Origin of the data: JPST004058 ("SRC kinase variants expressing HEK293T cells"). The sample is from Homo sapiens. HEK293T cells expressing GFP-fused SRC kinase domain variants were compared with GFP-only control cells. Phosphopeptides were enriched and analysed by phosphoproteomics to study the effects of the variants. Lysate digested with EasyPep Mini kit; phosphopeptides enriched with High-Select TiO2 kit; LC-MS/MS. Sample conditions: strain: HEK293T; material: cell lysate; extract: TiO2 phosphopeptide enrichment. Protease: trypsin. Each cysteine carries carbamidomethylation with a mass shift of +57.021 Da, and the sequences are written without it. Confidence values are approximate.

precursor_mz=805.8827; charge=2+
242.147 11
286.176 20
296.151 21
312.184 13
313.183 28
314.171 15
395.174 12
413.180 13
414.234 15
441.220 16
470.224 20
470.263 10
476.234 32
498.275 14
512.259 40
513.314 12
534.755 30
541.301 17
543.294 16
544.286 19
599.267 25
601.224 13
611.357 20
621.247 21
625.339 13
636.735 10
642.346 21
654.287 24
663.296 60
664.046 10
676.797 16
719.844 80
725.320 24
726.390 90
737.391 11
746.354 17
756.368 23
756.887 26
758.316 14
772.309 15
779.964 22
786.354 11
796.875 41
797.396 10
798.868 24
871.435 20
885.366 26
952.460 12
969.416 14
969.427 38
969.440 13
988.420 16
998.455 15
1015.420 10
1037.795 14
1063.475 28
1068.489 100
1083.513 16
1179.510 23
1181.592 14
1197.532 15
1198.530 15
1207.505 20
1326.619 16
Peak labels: 441.22: y3, 512.26: y4, 625.34: y5, 726.39: y6, 969.42: y7, 1068.49: y8, 1197.53: y9, 599.27: y9(2+), 663.30: y10(2+), 719.84: y11(2+), 286.18: b3, 414.23: b4, 642.35: b6, 885.37: b7, 1179.51: y9-H2O, 654.29: y10-H2O(2+), 746.35: y12-H2O(2+), 756.89: precursor-H3PO4(2+), 796.88: precursor-H2O(2+), 314.17: int LAE, 470.26: int LQEV, 1198.53: y9 iso1
Sequence: TALQEVY[+79.9663]TLAEHR
Confidence: high
Elemental formula: C67H108N19O25P; Theoretical neutral mass: 1609.7501 Da; Precursor mass error: +0.4 ppm; Intensity explained: 49%; Bond coverage: 9 of 12; Protein: Importin-8 (IPO8, O15397); Residues: 989-1001; Measured neutral mass: 1609.751 Da